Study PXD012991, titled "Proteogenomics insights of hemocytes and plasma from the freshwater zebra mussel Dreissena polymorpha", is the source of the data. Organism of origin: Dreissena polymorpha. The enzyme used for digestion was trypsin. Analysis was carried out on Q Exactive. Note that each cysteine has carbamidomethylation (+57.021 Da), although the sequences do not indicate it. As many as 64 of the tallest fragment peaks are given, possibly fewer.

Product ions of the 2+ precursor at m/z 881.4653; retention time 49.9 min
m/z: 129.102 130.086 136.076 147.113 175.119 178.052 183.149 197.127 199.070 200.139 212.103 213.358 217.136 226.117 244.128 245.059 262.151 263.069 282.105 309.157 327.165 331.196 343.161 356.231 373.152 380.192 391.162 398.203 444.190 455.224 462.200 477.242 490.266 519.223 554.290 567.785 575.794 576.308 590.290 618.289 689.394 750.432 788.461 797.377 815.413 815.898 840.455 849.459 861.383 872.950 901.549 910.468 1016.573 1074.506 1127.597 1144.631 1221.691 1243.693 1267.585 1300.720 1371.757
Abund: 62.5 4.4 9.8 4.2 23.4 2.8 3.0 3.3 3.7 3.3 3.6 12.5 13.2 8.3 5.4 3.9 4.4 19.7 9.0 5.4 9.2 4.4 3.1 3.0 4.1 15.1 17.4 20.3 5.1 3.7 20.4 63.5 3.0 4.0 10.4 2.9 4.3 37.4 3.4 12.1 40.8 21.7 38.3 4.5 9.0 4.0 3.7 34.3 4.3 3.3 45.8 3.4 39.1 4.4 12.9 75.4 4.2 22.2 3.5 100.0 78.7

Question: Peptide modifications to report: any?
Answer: Yes. To report: oxidation on M1.

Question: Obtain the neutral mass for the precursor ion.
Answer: Using (m/z − 1.00728) × 2, the mass is 1760.916 Da.

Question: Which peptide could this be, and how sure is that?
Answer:
  M[+15.9949]DKAGVQDIVLVGGSTR: 99%

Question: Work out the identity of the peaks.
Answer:
* 175.12 = y1
* 199.07 = b2-CH4SO
* 200.14 = KA internal
* 244.13 = DK internal
* 245.06 = b2-H2O
* 263.07 = b2
* 327.17 = b3-CH4SO
* 343.16 = VQD internal
* 356.23 = KAGV internal
* 373.15 = b3-H2O
* 391.16 = b3
* 398.20 = b4-CH4SO
* 444.19 = b4-H2O
* 455.22 = b5-CH4SO
* 462.20 = b4
* 477.24 = y5
* 519.22 = b5
* 554.29 = b6-CH4SO
* 576.31 = y6
* 618.29 = b6
* 689.39 = y7
* 750.43 = y15++
* 788.46 = y8
* 797.38 = b8-CH4SO
* 849.46 = parent-CH4SO++
* 861.38 = b8
* 872.95 = parent-NH3++
* 901.55 = y9
* 1016.57 = y10
* 1127.60 = y11-NH3
* 1144.63 = y11
* 1243.69 = y12
* 1300.72 = y13
* 1371.76 = y14

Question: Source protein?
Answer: Heat shock protein 70 (DPMN_076441, A0A9D3YM93), residues 326 to 342.